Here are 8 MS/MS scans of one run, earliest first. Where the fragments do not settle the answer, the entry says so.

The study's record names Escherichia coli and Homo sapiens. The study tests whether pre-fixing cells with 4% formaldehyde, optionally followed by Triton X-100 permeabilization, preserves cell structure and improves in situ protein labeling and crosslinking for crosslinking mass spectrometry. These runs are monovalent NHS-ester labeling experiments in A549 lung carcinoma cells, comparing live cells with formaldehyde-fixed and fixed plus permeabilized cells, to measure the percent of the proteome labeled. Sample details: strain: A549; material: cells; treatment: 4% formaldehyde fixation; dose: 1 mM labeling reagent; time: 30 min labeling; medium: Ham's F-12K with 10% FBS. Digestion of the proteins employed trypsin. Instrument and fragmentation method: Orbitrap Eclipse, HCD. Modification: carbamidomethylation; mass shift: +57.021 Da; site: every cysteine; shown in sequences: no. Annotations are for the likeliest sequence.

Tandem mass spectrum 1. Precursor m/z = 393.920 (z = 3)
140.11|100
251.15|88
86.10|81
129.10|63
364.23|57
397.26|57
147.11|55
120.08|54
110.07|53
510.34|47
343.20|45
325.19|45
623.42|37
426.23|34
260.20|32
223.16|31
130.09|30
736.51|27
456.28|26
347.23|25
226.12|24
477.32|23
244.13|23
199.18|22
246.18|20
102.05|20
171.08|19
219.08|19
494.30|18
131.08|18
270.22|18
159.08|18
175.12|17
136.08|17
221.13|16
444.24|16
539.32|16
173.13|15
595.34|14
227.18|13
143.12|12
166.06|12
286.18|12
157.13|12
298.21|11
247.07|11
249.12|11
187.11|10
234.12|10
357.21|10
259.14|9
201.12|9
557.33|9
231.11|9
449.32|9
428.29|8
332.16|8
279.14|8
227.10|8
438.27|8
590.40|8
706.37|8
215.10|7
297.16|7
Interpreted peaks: 147.11 -> y1 +K, 260.20 -> y2 +L, 397.26 -> y3 +H, 510.34 -> y4 +I, 623.42 -> y5 +I, 736.51 -> y6 +I, 159.08 -> b2 +TG, 444.24 -> b4 +TK[+56.0262], 557.33 -> b5 +I, 129.10 -> y1-H2O, 130.09 -> y1-NH3, 426.23 -> b4-H2O, 539.32 -> b5-H2O, 131.08 -> a2, 325.19 -> GTK[+56.0262]-H2O internal, 343.20 -> GTK[+56.0262] internal, 364.23 -> IIH internal, 456.28 -> GTK[+56.0262]I internal, 477.32 -> IIIH internal, 86.10 -> immonium L/I, 110.07 -> immonium H
Sequences that fit:
* TGTK[+56.0262]IIIHLK (prob. 0.75)
* something unlisted (prob. 0.25)

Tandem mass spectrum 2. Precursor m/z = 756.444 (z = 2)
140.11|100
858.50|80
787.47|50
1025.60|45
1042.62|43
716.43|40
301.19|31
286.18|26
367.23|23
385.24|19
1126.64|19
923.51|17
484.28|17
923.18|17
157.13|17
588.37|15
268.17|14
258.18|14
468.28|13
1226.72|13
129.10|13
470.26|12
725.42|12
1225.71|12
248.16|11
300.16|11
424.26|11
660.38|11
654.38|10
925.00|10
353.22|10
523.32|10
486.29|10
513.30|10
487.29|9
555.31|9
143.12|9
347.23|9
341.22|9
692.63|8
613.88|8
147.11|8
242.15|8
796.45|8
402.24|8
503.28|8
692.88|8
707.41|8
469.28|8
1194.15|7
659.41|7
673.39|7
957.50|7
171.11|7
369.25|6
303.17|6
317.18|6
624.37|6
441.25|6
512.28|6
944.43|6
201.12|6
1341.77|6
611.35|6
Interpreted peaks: 147.11 -> y1 +K, 787.47 -> y7, 858.50 -> y8 +A, 1042.62 -> y10 +LA, 1226.72 -> y12 +SP, 286.18 -> b3 +AIT, 470.26 -> b5 +SP, 654.38 -> b7 +LA, 725.42 -> b8 +A, 129.10 -> y1-H2O, 1025.60 -> y10-NH3, 513.30 -> y10-NH3(2+), 268.17 -> b3-H2O, 707.41 -> b8-H2O, 157.13 -> a2, 258.18 -> a3, 353.22 -> PLAA internal
Sequences that fit:
* AITSPLAAGSK[+56.0262]PSKK (prob. 0.25)
* AITSPLAAGSKPSK[+56.0262]K (prob. 0.10)
* something unlisted (prob. 0.65)

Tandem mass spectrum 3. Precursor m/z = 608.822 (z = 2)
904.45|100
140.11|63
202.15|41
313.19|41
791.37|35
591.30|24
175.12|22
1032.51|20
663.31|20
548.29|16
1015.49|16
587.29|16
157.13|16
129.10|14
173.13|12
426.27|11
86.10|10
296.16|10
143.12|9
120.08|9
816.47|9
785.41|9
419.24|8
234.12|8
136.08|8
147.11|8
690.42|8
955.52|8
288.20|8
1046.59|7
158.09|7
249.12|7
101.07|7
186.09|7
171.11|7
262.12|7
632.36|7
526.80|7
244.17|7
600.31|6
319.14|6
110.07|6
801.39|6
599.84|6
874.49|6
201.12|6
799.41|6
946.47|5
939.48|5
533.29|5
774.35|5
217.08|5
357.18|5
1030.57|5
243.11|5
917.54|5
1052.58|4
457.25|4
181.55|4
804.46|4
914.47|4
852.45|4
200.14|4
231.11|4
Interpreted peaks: 175.12 -> y1 +R, 288.20 -> y2 +L, 419.24 -> y3 +M, 548.29 -> y4 +E, 663.31 -> y5 +D, 791.37 -> y6 +Q, 904.45 -> y7 +L, 1032.51 -> y8 +Q, 313.19 -> b2 +K[+56.0262]Q, 426.27 -> b3 +L, 158.09 -> y1-NH3, 774.35 -> y6-NH3, 1015.49 -> y8-NH3, 296.16 -> b2-NH3, 157.13 -> a1, 600.31 -> p-NH3(2+), 357.18 -> LQD internal, 86.10 -> immonium L/I, 101.07 -> immonium Q
Sequences that fit:
* K[+56.0262]QLQDEMLR (prob. 0.90)
Share of listed intensity explained: 47%
Bond coverage: 8 of 8

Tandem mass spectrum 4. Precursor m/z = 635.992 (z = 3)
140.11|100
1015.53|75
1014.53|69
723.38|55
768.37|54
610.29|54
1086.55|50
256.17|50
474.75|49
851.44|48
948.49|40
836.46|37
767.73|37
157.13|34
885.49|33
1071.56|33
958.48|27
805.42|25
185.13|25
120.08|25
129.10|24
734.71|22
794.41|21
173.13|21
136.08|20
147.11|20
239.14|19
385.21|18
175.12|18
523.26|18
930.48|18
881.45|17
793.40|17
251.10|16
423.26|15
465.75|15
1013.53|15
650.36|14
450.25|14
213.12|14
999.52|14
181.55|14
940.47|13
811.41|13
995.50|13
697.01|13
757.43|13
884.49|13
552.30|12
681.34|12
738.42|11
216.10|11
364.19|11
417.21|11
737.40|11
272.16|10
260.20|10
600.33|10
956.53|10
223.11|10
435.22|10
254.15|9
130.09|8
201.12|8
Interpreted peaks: 175.12 -> y1 +R, 650.36 -> y6, 794.41 -> y8 +GS, 851.44 -> y9 +G, 948.49 -> y10 +P, 474.75 -> y10(2+), 450.25 -> b3 +K[+56.0262]QH, 811.41 -> b6 +PYT, 958.48 -> b7 +F, 417.21 -> y9-H2O(2+), 930.48 -> y10-H2O, 465.75 -> y10-H2O(2+), 793.40 -> b6-H2O, 940.47 -> b7-H2O, 157.13 -> a1, 120.08 -> immonium F, 136.08 -> immonium Y
Sequences that fit:
* K[+56.0262]QHPYTFPGGSGTVFAR (prob. 0.80)
* [+56.0262]-KQHPYTFPGGSGTVFAR (prob. 0.05)
* something unlisted (prob. 0.15)

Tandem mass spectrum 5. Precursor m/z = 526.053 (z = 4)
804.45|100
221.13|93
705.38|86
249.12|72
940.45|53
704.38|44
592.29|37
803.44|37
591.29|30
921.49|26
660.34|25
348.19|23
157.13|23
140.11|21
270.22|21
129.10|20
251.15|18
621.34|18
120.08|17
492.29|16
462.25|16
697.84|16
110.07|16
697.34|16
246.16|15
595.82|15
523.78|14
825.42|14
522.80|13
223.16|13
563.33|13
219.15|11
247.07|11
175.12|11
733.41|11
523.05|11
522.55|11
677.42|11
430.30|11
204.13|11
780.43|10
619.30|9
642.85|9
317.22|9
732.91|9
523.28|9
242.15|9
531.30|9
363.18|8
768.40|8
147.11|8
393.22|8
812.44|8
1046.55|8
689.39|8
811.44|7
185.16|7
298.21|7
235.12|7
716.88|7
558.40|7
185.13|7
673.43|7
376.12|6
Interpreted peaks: none
Sequences that fit: unassigned

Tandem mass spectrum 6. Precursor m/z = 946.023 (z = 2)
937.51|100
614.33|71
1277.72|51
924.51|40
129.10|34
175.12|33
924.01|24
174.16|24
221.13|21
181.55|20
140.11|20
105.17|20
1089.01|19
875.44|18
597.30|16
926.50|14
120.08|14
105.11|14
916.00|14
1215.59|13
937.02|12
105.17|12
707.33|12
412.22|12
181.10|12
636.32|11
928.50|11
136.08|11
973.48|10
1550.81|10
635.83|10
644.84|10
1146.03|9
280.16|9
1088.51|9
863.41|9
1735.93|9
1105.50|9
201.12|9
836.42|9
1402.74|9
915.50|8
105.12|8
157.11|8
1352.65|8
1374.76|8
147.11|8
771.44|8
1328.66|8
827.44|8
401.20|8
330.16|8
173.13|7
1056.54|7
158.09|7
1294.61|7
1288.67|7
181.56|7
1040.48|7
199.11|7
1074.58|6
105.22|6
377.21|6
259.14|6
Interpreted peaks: 175.12 -> y1 +R, 377.21 -> y3 +TT, 1277.72 -> y11, 1550.81 -> y14 +GTD, 614.33 -> b5, 827.44 -> b7 +VN, 926.50 -> b8 +V, 1288.67 -> b11 +FNT, 644.84 -> b11(2+), 157.11 -> y1-H2O, 158.09 -> y1-NH3, 259.14 -> y2-NH3, 597.30 -> b5-NH3, 635.83 -> b11-H2O(2+), 636.32 -> b11-NH3(2+), 937.02 -> p-H2O(2+), 937.51 -> p-NH3(2+), 120.08 -> immonium F
Sequences that fit:
* RK[+56.0262]GTDVNVFNTILTTR (prob. 0.40)
* something unlisted (prob. 0.60)

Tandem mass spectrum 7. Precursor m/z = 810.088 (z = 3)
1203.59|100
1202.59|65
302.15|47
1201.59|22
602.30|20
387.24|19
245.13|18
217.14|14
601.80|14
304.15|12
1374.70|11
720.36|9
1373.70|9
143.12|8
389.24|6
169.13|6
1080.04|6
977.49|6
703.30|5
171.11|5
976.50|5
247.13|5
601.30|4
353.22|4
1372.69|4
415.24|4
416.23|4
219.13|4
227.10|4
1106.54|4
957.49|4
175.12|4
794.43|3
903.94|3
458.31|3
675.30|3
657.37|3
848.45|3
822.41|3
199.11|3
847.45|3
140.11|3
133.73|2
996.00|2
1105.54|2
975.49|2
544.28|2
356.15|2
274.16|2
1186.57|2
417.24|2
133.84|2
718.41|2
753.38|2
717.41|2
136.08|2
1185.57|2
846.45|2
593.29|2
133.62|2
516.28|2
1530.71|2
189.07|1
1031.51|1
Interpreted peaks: 175.12 -> y1 +R, 416.23 -> y4 +PSG, 544.28 -> y5 +Q, 657.37 -> y6 +L, 794.43 -> y7 +H, 957.49 -> y8 +Y, 1530.71 -> y13, 822.41 -> y14(2+) +L, 903.94 -> y15(2+) +Y, 996.00 -> y16(2+) +K[+56.0262], 1031.51 -> y17(2+) +A, 1080.04 -> y18(2+) +P, 720.36 -> y18(3+), 753.38 -> y19(3+) +V, 171.11 -> b2 +AV, 143.12 -> a2, 136.08 -> immonium Y
Sequences that fit:
* AVVPAK[+56.0262]YLDEDTIYHLQPSGR (prob. 0.40)
* something unlisted (prob. 0.60)

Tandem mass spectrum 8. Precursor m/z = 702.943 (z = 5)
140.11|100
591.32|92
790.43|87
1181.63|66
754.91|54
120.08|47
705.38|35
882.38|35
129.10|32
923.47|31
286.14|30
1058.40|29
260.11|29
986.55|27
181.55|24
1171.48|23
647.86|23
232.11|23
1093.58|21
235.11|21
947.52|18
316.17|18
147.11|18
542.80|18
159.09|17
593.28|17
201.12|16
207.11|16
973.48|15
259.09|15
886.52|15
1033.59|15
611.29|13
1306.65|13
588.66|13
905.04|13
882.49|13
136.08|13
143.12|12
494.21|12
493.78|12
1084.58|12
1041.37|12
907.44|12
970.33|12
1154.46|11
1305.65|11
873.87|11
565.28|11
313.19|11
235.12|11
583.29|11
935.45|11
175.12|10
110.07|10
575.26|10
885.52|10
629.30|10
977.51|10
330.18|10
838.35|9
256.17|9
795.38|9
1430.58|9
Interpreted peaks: 147.11 -> y1 +K, 947.52 -> y8, 1084.58 -> y9 +H, 542.80 -> y9(2+), 1181.63 -> y10 +P, 591.32 -> y10(2+), 647.86 -> y11(2+) +I, 705.38 -> y12(2+) +D, 754.91 -> y13(2+) +V, 790.43 -> y14(2+) +A, 882.49 -> y15(2+) +K[+56.0262], 588.66 -> y15(3+), 935.45 -> y24(3+), 235.11 -> b2 +FS, 494.21 -> b4 +VC, 593.28 -> b5 +V, 838.35 -> b14(2+), 873.87 -> b15(2+) +A, 129.10 -> y1-H2O, 316.17 -> b3-H2O, 575.26 -> b5-H2O, 207.11 -> a2, 565.28 -> a5, 232.11 -> VC-CO internal, 235.12 -> PH internal, 256.17 -> AK[+56.0262] internal, 260.11 -> VC internal, 286.14 -> LGD internal, 110.07 -> immonium H, 120.08 -> immonium F
Sequences that fit:
* FSVCVLGDQQHCDEAK[+56.0262]AVDIPHMDIEALKK as its M+1 isotope (prob. 0.40)
* something unlisted (prob. 0.60)